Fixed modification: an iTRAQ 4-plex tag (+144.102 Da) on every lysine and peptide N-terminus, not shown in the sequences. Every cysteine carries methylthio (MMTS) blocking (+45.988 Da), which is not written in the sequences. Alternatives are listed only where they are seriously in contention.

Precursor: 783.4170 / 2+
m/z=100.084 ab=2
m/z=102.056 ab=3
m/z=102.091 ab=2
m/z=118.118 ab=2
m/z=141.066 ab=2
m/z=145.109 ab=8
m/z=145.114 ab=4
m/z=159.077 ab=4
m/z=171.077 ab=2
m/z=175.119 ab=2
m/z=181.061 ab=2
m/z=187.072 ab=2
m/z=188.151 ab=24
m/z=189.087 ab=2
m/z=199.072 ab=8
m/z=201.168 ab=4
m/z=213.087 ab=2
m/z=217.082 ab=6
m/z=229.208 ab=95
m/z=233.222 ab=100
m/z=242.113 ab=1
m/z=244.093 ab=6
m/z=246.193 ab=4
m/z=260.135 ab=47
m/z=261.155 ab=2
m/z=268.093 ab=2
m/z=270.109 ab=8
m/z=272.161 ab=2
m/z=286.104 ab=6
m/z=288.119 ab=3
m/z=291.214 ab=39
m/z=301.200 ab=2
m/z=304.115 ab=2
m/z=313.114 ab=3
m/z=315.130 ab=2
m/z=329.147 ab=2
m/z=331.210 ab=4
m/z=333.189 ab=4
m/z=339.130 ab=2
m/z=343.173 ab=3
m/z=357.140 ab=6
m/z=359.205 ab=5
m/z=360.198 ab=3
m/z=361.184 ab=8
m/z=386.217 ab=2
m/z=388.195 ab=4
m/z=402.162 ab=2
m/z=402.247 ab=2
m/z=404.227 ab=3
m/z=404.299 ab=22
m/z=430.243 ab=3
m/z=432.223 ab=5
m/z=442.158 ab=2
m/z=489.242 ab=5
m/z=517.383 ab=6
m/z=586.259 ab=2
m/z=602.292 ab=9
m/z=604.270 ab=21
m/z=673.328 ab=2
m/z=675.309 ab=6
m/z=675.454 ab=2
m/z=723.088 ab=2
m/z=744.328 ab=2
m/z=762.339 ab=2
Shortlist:
1. DTAGDASESALLK | secure, 99%
Mods: only the fixed ones
Formula: C60[13C]6H112N16[15N]2O25
Theoretical neutral mass: 1564.8188 Da
Source protein: Sodium/potassium-transporting ATPase subunit alpha-2 (Atp1a2, Q6PIE5)
Protein positions: 444-456
Species: Mus musculus
Order not shown by the fragments: S9-A10
Annotated peaks:
291.214 → y1 +K
404.299 → y2 +L
517.383 → y3 +L
675.454 → y5 +SA
260.135 → b1 +D
361.184 → b2 +T
432.223 → b3 +A
489.242 → b4 +G
604.270 → b5 +D
675.309 → b6 +A
762.339 → b7 +S
343.173 → b2-18
586.259 → b5-18
744.328 → b7-18
333.189 → a2
404.227 → a3
244.093 → int AGD
270.109 → int ASE-18
272.161 → int SAL
286.104 → int SES-18
288.119 → int ASE
304.115 → int SES
315.130 → int AGDA
102.056 → E immonium
145.109 → intact tag

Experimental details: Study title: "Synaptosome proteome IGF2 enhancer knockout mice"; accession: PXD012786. Biological source: Mus musculus. Recorded for this sample: strain: 129S1 background; material: striatal synaptosomes; itraq channels: wild type and Igf2 enhancer knockout striatum pools. Enzyme used for proteolysis: trypsin. Measured on Q Exactive.